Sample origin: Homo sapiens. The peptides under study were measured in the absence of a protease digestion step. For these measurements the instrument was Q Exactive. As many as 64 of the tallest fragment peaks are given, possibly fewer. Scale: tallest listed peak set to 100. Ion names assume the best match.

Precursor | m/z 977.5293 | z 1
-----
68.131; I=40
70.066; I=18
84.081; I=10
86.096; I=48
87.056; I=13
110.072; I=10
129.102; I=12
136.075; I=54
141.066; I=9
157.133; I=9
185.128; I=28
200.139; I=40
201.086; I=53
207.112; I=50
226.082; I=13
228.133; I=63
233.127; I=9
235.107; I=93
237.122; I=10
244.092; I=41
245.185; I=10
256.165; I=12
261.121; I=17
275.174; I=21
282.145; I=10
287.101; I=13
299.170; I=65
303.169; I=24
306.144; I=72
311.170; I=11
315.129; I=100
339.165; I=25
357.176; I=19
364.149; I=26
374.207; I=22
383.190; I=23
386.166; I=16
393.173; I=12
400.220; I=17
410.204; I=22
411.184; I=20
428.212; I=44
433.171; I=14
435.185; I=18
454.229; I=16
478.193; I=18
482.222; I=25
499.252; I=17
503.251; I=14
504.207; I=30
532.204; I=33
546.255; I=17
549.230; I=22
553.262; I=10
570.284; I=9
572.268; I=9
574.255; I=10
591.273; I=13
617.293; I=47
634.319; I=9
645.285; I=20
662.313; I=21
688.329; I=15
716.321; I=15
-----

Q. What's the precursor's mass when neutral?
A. (m/z − 1.00728) × 1 = 976.522 Da.

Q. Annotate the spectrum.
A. Imm-L/I at 86.096, Imm-N at 87.056, Imm-Y at 136.075, a2 at 207.112, b2 at 235.107, y2 at 245.185, internal-NIA at 299.170, b3 at 306.144, internal-AEN at 315.129, internal-ENI-H2O at 339.165, internal-ENI at 357.176, internal-YAE at 364.149, internal-AENI at 428.212, b4 at 435.185, internal-YAEN at 478.193, b5-NH3 at 532.204, b5 at 549.230, a6 at 634.319, b6-NH3 at 645.285, b6 at 662.313, b7-NH3 at 716.321

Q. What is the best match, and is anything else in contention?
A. AYAENIALL, 0.90; alternatively YAENIALLA, 0.05

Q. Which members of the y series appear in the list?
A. y2.

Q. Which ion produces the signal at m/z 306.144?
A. At m/z 306.144 the ion is b3, which denotes the first 3 residues (AYA), charge 1+.

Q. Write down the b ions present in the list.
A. b2, b3, b4, b5 and b6.